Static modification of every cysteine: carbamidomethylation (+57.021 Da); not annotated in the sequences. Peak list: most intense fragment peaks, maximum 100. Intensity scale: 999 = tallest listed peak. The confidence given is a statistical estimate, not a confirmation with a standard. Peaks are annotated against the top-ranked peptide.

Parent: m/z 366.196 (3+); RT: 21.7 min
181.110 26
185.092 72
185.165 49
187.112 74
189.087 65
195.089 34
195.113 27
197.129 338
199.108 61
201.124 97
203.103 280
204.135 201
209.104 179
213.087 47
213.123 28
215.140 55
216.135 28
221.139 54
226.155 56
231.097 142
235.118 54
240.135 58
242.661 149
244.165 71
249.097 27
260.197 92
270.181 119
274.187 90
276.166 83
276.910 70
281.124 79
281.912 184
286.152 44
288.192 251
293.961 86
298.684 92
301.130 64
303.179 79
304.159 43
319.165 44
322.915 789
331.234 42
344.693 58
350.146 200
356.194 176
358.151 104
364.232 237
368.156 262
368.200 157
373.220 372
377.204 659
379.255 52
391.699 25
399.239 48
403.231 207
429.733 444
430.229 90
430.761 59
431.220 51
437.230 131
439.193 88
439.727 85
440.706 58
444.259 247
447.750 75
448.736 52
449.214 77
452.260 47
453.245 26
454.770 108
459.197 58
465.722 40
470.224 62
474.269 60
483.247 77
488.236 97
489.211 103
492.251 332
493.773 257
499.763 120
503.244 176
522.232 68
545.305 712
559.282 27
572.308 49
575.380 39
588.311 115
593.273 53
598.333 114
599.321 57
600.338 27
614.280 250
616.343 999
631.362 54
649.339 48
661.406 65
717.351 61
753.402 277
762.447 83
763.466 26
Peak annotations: y2 +TR (276.166); y3 +P (373.220); y3²⁺ (187.112); y4 +A (444.259); y5 +T (545.305); y6 +A (616.343); y7 +H (753.402); y7²⁺ (377.204); y8²⁺ +E[Methyl] (448.736); y9²⁺ +S (492.251); b2 +LS (201.124); y3-NH3 (356.194); y6-H2O (598.333); y6-NH3 (599.321); y7-H2O²⁺ (368.200); y8-H2O²⁺ (439.727); y9-H2O²⁺ (483.247); int. SE[Methyl]H-H2O (350.146); int. SE[Methyl]H (368.156); int. SE[Methyl]HA (439.193)
Leading candidate: LSE[Methyl]HATAPTR
Probability correct: 90%
Cleavages seen: 8 of 9
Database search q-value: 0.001
Protein: Deoxyuridine 5'-triphosphate nucleotidohydrolase, mitochondrial (DUT, P33316)
Position in protein: 119-128
Protein's organism: Homo sapiens
Precursor neutral mass: 1095.566 Da

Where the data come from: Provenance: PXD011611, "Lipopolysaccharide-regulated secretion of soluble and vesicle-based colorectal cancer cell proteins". The sample was obtained from Homo sapiens. Sample details: health: colorectal cancer. Digestion: trypsin. Instrument used: Q Exactive. Fragmentation used: HCD.